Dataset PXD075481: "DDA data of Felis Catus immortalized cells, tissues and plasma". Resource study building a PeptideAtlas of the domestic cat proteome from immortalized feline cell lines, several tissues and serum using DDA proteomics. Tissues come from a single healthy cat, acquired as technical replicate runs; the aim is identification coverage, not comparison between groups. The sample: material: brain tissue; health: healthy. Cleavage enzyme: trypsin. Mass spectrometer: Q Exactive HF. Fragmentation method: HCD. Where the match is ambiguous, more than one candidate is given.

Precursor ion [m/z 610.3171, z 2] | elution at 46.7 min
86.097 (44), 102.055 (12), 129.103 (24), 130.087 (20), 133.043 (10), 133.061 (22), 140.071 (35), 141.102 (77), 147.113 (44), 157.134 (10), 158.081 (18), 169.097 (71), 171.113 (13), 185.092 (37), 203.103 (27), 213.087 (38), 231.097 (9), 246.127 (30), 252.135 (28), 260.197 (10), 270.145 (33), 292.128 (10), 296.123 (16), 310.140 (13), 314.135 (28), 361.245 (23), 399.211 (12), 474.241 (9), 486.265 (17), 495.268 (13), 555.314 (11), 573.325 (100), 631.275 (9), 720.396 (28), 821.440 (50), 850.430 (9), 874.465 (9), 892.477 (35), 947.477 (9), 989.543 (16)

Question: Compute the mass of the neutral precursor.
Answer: The m/z less the proton mass (1.00728), all multiplied by 2, is 1218.620 Da.

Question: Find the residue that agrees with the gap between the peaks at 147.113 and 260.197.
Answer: The spacing comes out at 113.084. That corresponds to leucine or isoleucine (L/I), residue mass 113.084.

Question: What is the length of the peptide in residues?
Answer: 11 residues.

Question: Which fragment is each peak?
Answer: 147.113 (y1 +K), 260.197 (y2 +I), 361.245 (y3 +T), 573.325 (y5 +PD), 720.396 (y6 +F), 821.440 (y7 +T), 892.477 (y8 +A), 495.268 (y9(2+) +P), 231.097 (b2 +ET), 129.103 (y1-H2O), 130.087 (y1-NH3), 555.314 (y5-H2O), 874.465 (y8-H2O), 486.265 (y9-H2O(2+)), 213.087 (b2-H2O), 310.140 (b3-H2O), 102.055 (a1), 203.103 (a2), 141.102 (int PA-CO), 169.097 (int PA), 252.135 (int TPA-H2O), 270.145 (int TPA), 296.123 (int PDT-H2O), 314.135 (int PDT), 86.097 (imm. L/I)

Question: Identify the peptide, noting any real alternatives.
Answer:
#1 ETPATFPDTIK [firm, 99%]

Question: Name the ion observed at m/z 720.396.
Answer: Peak m/z 720.396 -> y6: the last 6 residues (FPDTIK), charge 1+.

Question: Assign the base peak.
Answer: m/z 573.325 is assigned as y5, that is, the last 5 residues (PDTIK), charge 1+.

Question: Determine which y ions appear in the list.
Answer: y1, y2, y3, y5, y6, y7, y8 and y9.

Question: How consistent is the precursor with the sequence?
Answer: From the calculated m/z, 610.3139, an error of +5.3 ppm follows.